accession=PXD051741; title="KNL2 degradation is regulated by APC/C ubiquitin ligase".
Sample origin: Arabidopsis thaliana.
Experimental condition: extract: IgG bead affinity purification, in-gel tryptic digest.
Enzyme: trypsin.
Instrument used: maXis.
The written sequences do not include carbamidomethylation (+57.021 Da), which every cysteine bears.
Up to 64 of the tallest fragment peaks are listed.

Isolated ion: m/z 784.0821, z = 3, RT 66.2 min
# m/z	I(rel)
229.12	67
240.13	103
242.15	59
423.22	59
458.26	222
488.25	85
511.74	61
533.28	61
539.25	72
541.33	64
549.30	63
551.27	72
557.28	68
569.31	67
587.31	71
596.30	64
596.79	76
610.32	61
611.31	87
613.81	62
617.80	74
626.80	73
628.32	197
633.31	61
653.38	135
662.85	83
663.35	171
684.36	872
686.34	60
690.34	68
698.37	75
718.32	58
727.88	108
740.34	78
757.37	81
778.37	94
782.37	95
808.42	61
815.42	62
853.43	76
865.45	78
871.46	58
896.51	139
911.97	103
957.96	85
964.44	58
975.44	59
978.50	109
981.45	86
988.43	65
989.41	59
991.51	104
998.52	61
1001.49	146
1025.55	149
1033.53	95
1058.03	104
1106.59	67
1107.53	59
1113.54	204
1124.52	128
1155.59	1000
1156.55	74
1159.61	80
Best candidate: IANETVELQDLVEIVPEPVDK
Match probability: 0.90
Other possibilities: none
Modifications: none
Calculated mass: 2349.2315 Da
Precursor error: -3.0 ppm
Share of listed intensity explained: 28%
Bond coverage: 7 of 20
Observed mass: 2349.224 Da
Order not fixed by the main ion series: I1-E7, L8-Q9, L11-V12, I14-V15, P16-E17, P18-K21
Interpreted peaks:
458.26: y4
610.32: b6-H2O
611.31: b6-NH3
684.36: y6
740.34: b7-NH3
757.37: b7
853.43: b8-NH3
896.51: y8
998.52: b9
1025.55: y9
1113.54: b10